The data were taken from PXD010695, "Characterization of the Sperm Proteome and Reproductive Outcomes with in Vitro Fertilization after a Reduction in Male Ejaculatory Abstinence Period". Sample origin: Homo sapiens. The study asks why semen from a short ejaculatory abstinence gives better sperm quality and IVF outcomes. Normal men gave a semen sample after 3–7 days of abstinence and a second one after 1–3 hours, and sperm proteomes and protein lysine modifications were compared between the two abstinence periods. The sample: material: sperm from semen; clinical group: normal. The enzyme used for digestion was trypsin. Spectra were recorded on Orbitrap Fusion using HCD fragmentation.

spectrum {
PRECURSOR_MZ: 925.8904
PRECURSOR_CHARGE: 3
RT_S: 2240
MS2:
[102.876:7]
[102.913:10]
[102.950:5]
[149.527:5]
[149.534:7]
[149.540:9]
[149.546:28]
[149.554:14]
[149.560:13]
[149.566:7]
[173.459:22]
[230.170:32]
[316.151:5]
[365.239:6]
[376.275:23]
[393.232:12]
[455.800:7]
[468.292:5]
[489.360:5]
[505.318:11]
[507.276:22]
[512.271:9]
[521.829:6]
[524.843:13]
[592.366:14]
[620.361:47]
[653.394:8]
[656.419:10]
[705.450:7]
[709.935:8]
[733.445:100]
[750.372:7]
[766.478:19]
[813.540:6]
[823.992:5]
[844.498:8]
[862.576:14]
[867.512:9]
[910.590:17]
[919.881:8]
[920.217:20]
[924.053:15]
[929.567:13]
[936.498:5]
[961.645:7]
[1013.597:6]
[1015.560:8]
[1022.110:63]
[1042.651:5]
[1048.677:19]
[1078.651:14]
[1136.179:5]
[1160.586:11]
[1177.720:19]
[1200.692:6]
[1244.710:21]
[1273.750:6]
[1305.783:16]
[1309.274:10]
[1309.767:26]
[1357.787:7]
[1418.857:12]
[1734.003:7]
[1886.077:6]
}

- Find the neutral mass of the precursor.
  M = (m/z − 1.00728) × 3 = 2774.649 Da.

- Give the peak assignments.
  376.275: y1 +K[TMT6plex], 505.318: y2 +E, 862.576: y3 +K[TMT6plex], 961.645: y4 +V, 1048.677: y5 +S, 524.843: y5++, 1177.720: y6 +E, 1305.783: y7 +Q, 653.394: y7++, 1418.857: y8 +L, 709.935: y8++, 766.478: y9++ +I, 823.992: y10++ +D, 1734.003: y11 +S, 867.512: y11++, 924.053: y12++ +L, 1022.110: y14++ +PV, 1078.651: y15++ +I, 393.232: b1 +[TMT6plex]-Y, 507.276: b2 +N, 620.361: b3 +I, 733.445: b4 +I, 929.567: b6 +PV, 1042.651: b7 +L, 1244.710: b9 +SD, 1357.787: b10 +I, 1136.179: b16++, 1200.692: b17++ +E, 1013.597: y14-NH3++, 365.239: a1, 592.366: a3, 705.450: a4, 919.881: precursor-H2O+++, 920.217: precursor-NH3+++, 316.151: int. LSD, 512.271: int. PVLSD, 230.170: tag ion

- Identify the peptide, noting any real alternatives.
  [TMT6plex]-YNIIPVLSDILQESVK[TMT6plex]EK[TMT6plex]
P(correct): 0.99

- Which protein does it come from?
  V-type proton ATPase subunit H (ATP6V1H, Q9UI12), residues 263 to 280.

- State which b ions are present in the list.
  b1, b2, b3, b4, b6, b7, b9, b10, b16 and b17.

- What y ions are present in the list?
  y1, y2, y3, y4, y5, y6, y7, y8, y9, y10, y11, y12, y14 and y15.

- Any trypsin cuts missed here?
  1, on the C-terminal side of K16.